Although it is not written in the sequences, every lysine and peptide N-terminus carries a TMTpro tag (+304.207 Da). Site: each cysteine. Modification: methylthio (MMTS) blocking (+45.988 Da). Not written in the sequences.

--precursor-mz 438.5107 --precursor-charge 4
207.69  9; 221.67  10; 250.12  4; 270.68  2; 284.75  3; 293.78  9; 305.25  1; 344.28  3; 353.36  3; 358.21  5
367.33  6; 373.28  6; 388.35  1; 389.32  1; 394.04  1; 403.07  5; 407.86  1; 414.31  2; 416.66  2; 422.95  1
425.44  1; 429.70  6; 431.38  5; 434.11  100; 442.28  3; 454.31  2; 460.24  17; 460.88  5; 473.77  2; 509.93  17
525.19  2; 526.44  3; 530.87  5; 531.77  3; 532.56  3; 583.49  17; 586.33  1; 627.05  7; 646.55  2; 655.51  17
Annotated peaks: 221.67 is b1^2+ | 293.78 is b3^2+ | 373.28 is y3 | 414.31 is a1 | 434.11 is parent-18^4+ | 442.28 is b1 | 460.24 is y5^2+ | 509.93 is y6^2+ | 583.49 is y7^2+ | 627.05 is y8^2+ | 655.51 is y9^2+
Match: HGSFVNKPTR (prob. 99%)
Modifications: only the fixed ones
Molecular formula: C66[13C]14H129N19[15N]4O20
Precursor error: +0.1 ppm
Backbone bonds with an ion: 6 of 9
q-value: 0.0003
Organism: Homo sapiens
Residues whose order the peaks leave open: N6-K7, P8-R10

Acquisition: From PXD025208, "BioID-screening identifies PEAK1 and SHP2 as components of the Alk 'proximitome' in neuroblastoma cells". Sampled organism(s): Homo sapiens. The sample: strain: neuroblastoma cell line expressing inducible ALK-BirA*; material: cells; extract: streptavidin pull-down of biotinylated proteins. Protein digestion was performed with trypsin. Fragmentation was carried out by CID, with Orbitrap Fusion Lumos as the instrument. Expect fragment mass errors of up to 0.5 m/z.